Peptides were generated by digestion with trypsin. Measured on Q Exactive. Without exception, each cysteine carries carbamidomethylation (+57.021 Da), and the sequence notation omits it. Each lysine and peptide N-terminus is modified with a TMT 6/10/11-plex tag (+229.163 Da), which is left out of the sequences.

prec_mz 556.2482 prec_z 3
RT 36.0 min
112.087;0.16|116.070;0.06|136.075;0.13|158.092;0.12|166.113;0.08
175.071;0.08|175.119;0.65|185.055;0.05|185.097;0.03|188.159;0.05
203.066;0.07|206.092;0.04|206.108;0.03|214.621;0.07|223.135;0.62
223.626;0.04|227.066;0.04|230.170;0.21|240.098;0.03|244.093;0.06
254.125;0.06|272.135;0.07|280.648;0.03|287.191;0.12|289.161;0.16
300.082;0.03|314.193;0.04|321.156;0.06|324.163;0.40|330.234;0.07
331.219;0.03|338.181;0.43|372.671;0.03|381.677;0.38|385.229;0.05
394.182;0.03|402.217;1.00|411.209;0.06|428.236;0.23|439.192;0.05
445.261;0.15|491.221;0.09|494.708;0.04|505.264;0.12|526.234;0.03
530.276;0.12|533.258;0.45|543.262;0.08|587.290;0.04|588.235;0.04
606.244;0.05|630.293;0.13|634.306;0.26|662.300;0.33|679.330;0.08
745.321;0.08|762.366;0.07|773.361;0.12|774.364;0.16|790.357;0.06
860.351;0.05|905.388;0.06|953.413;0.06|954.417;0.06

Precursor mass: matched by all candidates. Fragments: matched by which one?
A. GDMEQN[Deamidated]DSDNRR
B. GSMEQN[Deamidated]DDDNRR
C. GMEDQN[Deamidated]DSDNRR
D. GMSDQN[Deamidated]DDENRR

Best fit: A

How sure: almost certain, 99%
Fragment assignments: 402.22 [b2], 175.12 [y1], 223.14 [y3++], 533.26 [b3], 324.16 [y5++], 381.68 [y6++], 662.30 [b4], 634.31 [a4], 428.24 [y3-NH3], 230.17 [cleaved tag], 112.09 [imm. R-NH3], 445.26 [y3], 630.29 [y5-NH3], 287.19 [b1], 505.26 [a3], 158.09 [y1-NH3], 745.32 [y6-NH3], 543.26 [y4-NH3], 175.07 [internal-DS-CO], 166.11 [y2++], 214.62 [y3-NH3++], 272.14 [y4-NH3++], 203.07 [internal-DS], 762.37 [a5], 244.09 [internal-QN[Deamidated]], 905.39 [b6], 790.36 [b5], 185.06 [internal-DS-H2O], 439.19 [y7++], 860.35 [y7-NH3], 494.71 [y8-NH3++], 314.19 [y2-NH3], 331.22 [y2], 280.65 [y4++], 372.67 [y6-H2O++]